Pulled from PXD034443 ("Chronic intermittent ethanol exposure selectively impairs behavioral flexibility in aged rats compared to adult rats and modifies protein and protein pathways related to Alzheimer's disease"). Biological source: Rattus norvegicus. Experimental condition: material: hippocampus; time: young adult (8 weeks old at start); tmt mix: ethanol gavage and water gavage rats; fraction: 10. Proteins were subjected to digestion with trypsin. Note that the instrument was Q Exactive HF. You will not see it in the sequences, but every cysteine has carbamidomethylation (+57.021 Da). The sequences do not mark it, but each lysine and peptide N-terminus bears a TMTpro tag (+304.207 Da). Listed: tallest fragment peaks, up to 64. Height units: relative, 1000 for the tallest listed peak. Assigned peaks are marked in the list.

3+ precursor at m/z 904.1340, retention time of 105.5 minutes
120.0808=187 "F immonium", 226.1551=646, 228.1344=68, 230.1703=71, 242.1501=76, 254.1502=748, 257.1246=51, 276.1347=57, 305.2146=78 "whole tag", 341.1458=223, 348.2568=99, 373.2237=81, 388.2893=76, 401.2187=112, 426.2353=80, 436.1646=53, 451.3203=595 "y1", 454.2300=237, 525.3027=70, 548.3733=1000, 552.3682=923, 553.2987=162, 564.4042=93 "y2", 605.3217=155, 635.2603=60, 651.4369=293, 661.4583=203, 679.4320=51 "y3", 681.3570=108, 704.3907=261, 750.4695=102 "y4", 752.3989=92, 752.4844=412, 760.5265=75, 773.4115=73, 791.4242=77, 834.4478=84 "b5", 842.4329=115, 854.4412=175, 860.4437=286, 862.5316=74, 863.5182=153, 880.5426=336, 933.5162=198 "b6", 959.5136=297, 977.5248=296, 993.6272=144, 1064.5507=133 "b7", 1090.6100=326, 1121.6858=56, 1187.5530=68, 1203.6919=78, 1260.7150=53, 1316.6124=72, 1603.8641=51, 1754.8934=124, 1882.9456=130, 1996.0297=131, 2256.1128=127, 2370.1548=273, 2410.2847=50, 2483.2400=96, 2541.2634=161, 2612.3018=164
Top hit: LAQCGVMFDFLDCVADLK, probability 0.90
PTMs: only the fixed ones; Molecular formula: C108[13C]14H194N24[15N]4O34S3; Calculated monoisotopic mass: 2709.3825 Da; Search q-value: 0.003; Neutral mass: 2709.380 Da